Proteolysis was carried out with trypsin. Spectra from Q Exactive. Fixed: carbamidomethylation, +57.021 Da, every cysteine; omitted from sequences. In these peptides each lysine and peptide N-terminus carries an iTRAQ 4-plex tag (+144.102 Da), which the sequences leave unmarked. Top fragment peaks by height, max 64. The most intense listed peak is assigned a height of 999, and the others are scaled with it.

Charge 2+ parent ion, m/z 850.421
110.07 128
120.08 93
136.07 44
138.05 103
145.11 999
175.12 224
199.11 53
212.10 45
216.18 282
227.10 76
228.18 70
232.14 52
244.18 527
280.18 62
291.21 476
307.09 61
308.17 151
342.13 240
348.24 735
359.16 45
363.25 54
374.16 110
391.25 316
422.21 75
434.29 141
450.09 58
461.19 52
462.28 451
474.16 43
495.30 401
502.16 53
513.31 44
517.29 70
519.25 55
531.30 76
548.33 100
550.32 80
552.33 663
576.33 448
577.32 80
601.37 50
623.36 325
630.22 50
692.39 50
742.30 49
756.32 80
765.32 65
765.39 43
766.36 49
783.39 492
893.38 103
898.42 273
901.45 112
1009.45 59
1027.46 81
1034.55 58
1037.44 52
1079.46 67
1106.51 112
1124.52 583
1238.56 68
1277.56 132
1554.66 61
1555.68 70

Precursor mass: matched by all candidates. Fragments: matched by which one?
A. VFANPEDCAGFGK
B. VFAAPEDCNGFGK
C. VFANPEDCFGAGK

Option A, VFANPEDCAGFGK. Matched b and y ions by option: 14 for A, 8 for B and 12 for C.

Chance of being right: 99%
Assignments: cleaved tag = 145.11, y(2) = 348.24, y(4) = 552.33, y(9) = 1124.52, b(1) = 244.18, y(6) = 783.39, y(1) = 291.21, b(3) = 462.28, b(4) = 576.33, y(3) = 495.30, y(5) = 623.36, b(2) = 391.25, a(1) = 216.18, y(7) = 898.42, int PED = 342.13, a(3) = 434.29, y(9)-H2O = 1106.51, a(4) = 548.33, imm. F = 120.08, y(8) = 1027.46, int PE = 227.10, y(10) = 1238.56, y(8)-H2O = 1009.45, a(2) = 363.25, int PEDC = 502.16, int PE-CO = 199.11, int PEDCAG = 630.22, y(6)-NH3 = 766.36, int NP = 212.10